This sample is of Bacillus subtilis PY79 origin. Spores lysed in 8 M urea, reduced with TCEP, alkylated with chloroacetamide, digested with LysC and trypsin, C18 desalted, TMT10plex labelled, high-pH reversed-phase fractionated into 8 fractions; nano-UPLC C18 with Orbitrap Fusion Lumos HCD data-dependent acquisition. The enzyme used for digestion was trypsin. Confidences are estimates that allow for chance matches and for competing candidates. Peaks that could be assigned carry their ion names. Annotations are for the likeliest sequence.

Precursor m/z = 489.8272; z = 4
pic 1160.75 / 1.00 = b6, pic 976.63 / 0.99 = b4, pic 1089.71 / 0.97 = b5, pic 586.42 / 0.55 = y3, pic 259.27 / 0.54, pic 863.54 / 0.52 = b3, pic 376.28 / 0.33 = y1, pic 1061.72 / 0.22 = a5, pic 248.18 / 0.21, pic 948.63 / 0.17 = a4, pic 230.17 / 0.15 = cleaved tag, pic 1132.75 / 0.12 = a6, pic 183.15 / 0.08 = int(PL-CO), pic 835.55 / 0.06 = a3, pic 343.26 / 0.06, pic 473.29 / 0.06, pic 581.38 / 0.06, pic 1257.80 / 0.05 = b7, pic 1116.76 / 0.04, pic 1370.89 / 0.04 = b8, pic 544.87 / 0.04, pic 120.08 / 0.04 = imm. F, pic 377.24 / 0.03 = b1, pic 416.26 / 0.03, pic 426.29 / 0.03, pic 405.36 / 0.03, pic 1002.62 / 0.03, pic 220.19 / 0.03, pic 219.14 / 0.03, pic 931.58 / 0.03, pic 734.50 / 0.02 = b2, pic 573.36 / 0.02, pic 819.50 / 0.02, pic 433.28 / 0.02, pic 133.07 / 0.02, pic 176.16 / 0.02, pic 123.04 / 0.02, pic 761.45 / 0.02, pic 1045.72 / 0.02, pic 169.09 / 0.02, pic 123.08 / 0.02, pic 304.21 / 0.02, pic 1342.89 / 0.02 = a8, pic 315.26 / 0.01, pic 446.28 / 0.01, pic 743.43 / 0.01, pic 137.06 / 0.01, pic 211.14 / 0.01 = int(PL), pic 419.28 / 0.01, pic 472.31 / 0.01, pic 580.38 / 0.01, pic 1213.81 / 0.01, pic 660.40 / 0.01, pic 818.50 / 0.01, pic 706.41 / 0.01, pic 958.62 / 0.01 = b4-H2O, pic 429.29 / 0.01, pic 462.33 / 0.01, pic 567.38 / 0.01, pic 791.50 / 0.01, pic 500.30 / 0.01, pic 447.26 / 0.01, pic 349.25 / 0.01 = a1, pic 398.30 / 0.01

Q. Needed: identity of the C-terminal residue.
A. K (lysine).

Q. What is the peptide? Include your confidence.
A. [TMT6plex]-FK[TMT6plex]ELIAPLPLK[TMT6plex]
Probability correct: 0.99
Could also be: none